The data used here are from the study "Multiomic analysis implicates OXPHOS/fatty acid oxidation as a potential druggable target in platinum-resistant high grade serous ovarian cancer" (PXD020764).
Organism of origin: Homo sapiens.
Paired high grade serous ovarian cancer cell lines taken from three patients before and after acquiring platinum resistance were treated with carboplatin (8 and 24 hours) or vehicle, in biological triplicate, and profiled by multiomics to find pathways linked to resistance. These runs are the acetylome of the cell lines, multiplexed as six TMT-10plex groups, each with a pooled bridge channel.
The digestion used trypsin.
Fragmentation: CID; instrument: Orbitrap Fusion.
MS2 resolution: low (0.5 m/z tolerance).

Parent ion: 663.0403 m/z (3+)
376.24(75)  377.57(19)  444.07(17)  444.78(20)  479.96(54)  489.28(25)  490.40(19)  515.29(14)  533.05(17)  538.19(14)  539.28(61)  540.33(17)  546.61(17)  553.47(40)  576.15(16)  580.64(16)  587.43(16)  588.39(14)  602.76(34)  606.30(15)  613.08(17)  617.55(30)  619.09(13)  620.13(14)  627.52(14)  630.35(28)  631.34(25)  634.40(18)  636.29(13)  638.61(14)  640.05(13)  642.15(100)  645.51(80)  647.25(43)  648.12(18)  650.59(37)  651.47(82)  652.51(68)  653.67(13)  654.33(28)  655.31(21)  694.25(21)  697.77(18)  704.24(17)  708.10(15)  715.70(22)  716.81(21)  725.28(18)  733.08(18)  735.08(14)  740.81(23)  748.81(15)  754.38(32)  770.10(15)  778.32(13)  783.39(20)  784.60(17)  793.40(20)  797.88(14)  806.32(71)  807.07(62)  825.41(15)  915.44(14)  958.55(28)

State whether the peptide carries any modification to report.
Yes. The peptide carries the following: a TMT 6/10/11-plex tag on the N-terminus, acetylation on K5 and a TMT 6/10/11-plex tag on K13.

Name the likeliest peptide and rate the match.
1. (+229.16)-LTAMK(+42.01)AAFQSQYK(+229.16) | 0.95

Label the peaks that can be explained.
mz,ion
376.24,y1+
806.32,b12++
539.28,y2+
479.96,b7++
553.47,b8++
754.38,y4+
617.55,b9++
958.55,b7+
540.33,y2+ isotope
515.29,b3+ or y6++